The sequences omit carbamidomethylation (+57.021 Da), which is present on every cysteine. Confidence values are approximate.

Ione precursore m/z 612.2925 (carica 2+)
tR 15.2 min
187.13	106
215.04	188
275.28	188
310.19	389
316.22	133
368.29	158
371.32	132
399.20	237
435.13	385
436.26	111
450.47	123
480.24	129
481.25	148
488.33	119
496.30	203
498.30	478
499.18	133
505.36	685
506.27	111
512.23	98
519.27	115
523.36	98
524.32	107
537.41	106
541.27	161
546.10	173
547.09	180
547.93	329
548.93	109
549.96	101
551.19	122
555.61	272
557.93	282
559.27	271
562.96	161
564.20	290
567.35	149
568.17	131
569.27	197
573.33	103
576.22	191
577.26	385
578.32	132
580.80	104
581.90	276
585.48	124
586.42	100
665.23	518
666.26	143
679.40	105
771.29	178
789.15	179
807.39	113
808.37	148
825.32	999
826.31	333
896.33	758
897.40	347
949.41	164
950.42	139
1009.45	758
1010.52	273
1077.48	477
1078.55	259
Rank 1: ITLACTECKQ
ID confidence: 99%
Modifications: only the fixed ones
Molecular formula: C49H86N14O18S2
Calculated monoisotopic mass: 1222.5686 Da
Share of listed intensity explained: 56%
Cleavages seen: 8 of 9
Neutral mass: 1222.570 Da
Peak labels: 825.32 is y(6), 896.33 is y(7), 1009.45 is y(8), 505.36 is y(8)++, 665.23 is y(5), 1077.48 is b(9), 310.19 is b(3)-H2O, 435.13 is y(3), 897.40 is y(7) M+1, 826.31 is y(6) M+1, 564.20 is y(4), 1010.52 is y(8) M+1, 559.27 is b(5), 1078.55 is b(9) M+1, 399.20 is b(4), 275.28 is y(2), 215.04 is b(2), 771.29 is b(7)-H2O, 949.41 is b(8), 541.27 is b(5)-H2O, 666.26 is y(5) M+1, 371.32 is a(4), 436.26 is y(3) M+1, 187.13 is a(2)

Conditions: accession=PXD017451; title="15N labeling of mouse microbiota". Digestion of the proteins employed trypsin. Fragmentation was carried out by CID, with LTQ Orbitrap Elite as the instrument. Expect fragment mass errors of up to 0.5 m/z.